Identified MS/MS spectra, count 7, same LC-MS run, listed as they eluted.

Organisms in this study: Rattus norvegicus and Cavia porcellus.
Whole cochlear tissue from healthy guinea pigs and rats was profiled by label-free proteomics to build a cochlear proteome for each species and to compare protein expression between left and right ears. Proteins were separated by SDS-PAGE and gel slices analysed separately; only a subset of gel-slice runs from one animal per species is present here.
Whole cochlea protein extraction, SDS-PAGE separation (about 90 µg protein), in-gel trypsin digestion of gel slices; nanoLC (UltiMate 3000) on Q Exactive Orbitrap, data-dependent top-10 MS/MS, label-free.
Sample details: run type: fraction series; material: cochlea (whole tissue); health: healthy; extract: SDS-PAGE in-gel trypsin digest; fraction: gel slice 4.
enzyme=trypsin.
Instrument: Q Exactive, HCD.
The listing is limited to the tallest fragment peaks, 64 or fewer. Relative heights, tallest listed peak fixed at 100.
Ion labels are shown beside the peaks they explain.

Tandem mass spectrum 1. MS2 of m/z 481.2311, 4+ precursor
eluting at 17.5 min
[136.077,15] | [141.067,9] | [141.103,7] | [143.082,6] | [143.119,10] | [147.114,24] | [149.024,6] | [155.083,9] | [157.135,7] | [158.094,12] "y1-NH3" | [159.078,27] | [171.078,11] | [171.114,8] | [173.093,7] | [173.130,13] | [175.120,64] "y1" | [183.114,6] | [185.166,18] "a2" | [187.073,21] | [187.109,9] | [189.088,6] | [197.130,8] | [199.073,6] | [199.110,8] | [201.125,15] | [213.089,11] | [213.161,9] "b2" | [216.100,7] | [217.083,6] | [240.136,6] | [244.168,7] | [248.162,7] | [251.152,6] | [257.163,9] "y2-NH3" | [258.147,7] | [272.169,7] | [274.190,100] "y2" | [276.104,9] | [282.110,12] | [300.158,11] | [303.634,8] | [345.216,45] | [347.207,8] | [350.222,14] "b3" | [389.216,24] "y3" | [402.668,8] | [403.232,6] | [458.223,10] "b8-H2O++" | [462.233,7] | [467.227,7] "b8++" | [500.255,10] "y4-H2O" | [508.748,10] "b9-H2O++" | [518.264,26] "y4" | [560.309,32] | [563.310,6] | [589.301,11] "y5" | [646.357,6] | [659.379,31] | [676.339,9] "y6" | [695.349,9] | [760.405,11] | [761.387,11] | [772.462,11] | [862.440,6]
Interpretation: VLHAQC(+57.02)HSTPDSAEDVR (99%)
Modifications: carbamidomethylation on C6; Precursor error: +10.6 ppm; Explained intensity: 38%; Bond coverage: 9 of 16; Organism: Rattus norvegicus; Order not fixed by the main ion series: V1-L2, A4-S8, T9-D11

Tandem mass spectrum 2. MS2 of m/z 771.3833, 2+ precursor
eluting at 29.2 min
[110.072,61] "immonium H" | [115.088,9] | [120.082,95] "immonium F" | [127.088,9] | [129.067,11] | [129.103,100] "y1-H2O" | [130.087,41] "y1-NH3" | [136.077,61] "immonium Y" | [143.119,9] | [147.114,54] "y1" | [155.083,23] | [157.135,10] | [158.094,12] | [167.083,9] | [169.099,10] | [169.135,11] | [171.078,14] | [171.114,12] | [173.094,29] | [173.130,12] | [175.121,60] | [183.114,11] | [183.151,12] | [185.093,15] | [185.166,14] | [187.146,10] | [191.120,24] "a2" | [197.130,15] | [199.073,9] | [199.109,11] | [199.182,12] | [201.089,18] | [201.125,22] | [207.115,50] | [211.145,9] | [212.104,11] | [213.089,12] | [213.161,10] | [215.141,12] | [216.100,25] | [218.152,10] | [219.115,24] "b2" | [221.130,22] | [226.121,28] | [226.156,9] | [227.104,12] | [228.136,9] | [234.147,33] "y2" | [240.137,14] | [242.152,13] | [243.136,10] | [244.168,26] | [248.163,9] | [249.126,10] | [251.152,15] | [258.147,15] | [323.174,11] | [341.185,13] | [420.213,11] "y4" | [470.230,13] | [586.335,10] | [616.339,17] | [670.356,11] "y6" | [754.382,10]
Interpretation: FATNFYQHLADSK (90%)
Modifications: none; Precursor error: +13.6 ppm; Explained intensity: 39%; Bond coverage: 5 of 12; Order not fixed by the main ion series: F1-A2, T3-Q7, H8-L9, A10-D11

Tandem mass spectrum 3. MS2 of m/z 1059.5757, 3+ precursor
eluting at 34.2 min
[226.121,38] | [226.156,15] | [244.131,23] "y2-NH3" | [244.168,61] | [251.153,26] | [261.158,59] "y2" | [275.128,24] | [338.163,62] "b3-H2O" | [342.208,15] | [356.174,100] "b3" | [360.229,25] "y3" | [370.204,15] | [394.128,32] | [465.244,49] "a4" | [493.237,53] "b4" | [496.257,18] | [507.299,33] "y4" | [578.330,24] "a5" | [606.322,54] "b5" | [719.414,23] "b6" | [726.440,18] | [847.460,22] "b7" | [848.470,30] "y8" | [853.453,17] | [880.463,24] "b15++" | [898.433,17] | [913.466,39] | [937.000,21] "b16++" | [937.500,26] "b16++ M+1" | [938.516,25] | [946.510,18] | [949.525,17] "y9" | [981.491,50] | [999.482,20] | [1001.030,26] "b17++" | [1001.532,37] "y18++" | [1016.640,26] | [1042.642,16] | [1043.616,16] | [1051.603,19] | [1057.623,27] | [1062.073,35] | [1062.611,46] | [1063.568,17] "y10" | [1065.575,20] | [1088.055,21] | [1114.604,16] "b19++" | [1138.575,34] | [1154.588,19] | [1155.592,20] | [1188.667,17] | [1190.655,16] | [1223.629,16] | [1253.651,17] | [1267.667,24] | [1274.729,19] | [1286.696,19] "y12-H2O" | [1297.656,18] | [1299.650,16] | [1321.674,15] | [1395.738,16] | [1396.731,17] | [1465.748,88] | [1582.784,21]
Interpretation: AFHHLLQTLNRPDSELQLNTGNGLFVNK (99%)
Modifications: none; Precursor error: +16.5 ppm; Explained intensity: 42%; Bond coverage: 15 of 27; Order not fixed by the main ion series: A1-H3, T8-N10, R11-E15, G21-L24, N27-K28

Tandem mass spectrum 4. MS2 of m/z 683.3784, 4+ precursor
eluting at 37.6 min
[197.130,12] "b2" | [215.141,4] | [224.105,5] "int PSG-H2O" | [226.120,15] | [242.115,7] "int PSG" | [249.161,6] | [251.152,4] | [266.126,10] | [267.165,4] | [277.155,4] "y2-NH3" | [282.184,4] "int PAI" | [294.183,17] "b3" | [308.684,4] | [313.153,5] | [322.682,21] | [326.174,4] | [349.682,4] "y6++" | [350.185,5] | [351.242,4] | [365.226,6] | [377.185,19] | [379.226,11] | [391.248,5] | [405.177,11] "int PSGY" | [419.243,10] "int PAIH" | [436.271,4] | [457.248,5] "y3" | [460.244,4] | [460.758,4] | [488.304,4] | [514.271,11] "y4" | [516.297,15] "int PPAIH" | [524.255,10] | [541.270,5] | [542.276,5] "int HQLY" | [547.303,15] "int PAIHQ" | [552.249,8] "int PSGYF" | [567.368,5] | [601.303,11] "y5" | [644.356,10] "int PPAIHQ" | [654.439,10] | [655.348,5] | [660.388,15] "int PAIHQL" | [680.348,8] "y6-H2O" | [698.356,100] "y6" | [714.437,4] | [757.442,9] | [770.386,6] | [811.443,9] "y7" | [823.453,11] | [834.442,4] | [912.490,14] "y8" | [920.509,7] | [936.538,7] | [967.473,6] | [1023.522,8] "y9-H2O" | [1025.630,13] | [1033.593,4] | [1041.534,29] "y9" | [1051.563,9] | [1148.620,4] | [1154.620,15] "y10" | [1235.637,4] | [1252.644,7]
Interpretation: VPPAIHQLYLDSNKIETIPSGYFK (90%)
Modifications: none; Precursor error: +15.2 ppm; Explained intensity: 56%; Bond coverage: 10 of 23; Organism: Rattus norvegicus; Order not fixed by the main ion series: V1-P2, A4-K14, Y22-K24

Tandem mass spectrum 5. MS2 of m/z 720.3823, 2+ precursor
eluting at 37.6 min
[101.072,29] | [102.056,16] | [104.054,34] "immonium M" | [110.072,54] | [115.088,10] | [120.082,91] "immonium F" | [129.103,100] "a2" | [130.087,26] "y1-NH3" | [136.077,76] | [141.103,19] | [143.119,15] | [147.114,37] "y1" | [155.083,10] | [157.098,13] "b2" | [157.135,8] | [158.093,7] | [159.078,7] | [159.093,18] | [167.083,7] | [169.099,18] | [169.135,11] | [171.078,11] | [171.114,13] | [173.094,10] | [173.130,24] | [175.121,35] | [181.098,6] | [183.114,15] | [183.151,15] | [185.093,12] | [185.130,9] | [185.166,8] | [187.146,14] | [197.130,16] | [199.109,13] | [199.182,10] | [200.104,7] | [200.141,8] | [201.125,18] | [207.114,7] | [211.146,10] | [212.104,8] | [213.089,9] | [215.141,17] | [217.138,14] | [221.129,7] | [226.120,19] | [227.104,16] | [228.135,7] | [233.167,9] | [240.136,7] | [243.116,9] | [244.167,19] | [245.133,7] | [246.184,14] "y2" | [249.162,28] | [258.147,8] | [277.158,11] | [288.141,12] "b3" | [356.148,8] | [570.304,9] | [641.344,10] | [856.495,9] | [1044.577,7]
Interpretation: GVMLTTTFLDDVK (90%)
Modifications: none; Precursor error: +8.5 ppm; Explained intensity: 29%; Bond coverage: 4 of 12; Organism: Rattus norvegicus; Order not fixed by the main ion series: G1-V2, L4-D11

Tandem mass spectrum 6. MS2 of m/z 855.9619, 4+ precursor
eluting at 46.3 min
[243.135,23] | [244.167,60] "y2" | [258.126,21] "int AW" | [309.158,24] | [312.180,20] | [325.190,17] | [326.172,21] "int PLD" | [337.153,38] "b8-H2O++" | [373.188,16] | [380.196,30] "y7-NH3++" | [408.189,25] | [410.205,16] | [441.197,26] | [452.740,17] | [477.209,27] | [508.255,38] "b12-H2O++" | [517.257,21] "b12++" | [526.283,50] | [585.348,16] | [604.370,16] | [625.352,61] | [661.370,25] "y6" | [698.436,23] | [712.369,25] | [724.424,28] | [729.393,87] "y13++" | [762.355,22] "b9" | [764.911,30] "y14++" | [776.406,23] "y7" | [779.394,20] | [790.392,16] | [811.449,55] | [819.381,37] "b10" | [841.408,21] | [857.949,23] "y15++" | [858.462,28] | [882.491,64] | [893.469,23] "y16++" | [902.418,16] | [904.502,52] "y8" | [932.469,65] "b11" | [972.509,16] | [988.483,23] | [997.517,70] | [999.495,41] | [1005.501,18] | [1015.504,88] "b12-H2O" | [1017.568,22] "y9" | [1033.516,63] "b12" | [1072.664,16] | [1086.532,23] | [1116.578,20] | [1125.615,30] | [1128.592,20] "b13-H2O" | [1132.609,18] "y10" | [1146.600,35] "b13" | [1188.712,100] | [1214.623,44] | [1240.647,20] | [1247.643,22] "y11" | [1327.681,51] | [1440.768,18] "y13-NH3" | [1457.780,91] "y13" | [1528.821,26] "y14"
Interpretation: GPAAAAHDAGITIFSVGVAWAPLDDLKDMASKPK (90%)
Modifications: none; Precursor error: +18.6 ppm; Explained intensity: 48%; Bond coverage: 16 of 33; Order not fixed by the main ion series: G1-A9, F14-V18, P22-L23, M29-K32, P33-K34

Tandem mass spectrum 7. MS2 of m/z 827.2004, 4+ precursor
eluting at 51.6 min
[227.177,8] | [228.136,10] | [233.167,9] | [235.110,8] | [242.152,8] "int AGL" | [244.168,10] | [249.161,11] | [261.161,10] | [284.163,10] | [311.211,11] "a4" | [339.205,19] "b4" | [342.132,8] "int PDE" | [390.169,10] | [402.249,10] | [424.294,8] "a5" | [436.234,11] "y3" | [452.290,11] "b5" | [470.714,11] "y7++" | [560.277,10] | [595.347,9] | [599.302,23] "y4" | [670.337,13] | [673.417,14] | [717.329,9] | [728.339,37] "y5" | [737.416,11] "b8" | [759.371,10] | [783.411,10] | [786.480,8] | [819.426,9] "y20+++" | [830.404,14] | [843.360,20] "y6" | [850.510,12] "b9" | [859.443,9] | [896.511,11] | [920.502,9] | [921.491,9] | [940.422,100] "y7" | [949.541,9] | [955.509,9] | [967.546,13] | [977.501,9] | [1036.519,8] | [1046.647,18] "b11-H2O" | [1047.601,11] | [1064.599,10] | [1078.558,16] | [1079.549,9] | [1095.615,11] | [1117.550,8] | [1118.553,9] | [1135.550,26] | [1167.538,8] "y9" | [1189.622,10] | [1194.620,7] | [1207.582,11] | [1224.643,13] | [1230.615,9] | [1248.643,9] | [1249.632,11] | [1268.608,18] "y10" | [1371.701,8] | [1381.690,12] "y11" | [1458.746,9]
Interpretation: LPAGLPTSLLTLYLDNNKITNIPDEYFNR (90%)
Modifications: none; Precursor error: +11.5 ppm; Explained intensity: 43%; Bond coverage: 12 of 28; Organism: Rattus norvegicus; Order not fixed by the main ion series: L1-G4, P6-S8, L10-K18, N21-I22, F27-R29